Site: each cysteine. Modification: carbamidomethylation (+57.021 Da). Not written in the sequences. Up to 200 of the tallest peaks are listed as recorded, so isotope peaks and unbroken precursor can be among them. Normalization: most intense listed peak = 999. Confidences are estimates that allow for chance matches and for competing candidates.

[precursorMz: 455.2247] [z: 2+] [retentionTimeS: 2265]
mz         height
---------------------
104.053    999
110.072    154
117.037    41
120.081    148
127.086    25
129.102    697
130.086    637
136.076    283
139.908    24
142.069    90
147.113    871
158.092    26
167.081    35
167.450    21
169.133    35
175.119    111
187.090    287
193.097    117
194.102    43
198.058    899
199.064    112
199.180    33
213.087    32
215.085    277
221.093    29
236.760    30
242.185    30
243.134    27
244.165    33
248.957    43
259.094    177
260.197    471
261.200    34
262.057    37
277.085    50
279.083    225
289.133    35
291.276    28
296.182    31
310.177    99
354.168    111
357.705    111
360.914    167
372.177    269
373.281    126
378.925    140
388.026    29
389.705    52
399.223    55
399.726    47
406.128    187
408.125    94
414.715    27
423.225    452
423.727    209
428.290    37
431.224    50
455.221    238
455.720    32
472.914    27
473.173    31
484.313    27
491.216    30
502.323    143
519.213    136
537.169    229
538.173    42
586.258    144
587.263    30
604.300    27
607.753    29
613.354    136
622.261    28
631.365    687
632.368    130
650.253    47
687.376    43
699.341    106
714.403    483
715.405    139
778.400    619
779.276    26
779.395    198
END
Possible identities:
* MM[+15.9949]EEILK - 0.99
Modified residues: oxidation on M2 | Formula: C38H68N8O13S2 | Theoretical neutral mass: 908.4347 Da | Precursor mass error: +0.1 ppm | Share of listed intensity explained: 71% | Bonds covered: 6 of 6 | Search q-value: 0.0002 | Protein: Fibrinogen C-terminal domain-containing protein (FGG, A0ABI7YZQ5) | Protein positions: 115-121 | Measured neutral mass: 908.435 Da
Annotated peaks:
  104.053 imm. M
  147.113 y1
  129.102 y1-H2O
  631.365 y5
  130.086 y1-NH3
  778.400 y6
  714.403 y6-CH4SO
  260.197 y2
  423.225 precursor-CH4SO++
  215.085 b2-CH4SO
  372.177 internal-EEI
  455.221 precursor++
  537.169 b4
  279.083 b2
  423.727 precursor-CH4SO++ isotope
  406.128 internal-M[+15.9949]EE
  259.094 internal-EE
  586.258 b5-CH4SO
  502.323 y4
  715.405 y6-CH4SO isotope
  519.213 internal-M[+15.9949]EEI
  613.354 y5-H2O
  632.368 y5 isotope
  373.281 y3
  354.168 internal-EEI-H2O
  357.705 y6-CH4SO++
  699.341 b6-CH4SO
  408.125 b3
  389.705 y6++
  277.085 internal-M[+15.9949]E
  650.253 b5
  538.173 b4 isotope
  261.200 y2 isotope
  455.720 precursor++ isotope
  473.173 b4-CH4SO
  242.185 y2-H2O
  587.263 b5-CH4SO isotope
  622.261 a5
  484.313 y4-H2O
  243.134 internal-EI

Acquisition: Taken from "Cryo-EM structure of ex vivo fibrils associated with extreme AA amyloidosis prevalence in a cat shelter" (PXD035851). The sample is from Felis catus. Conditions of this sample: strain: domestic short hair; material: kidney; health: AA amyloidosis with renal failure; setting: animal shelter. The peptides result from digestion with trypsin. Instrument = Q Exactive; fragmentation = HCD.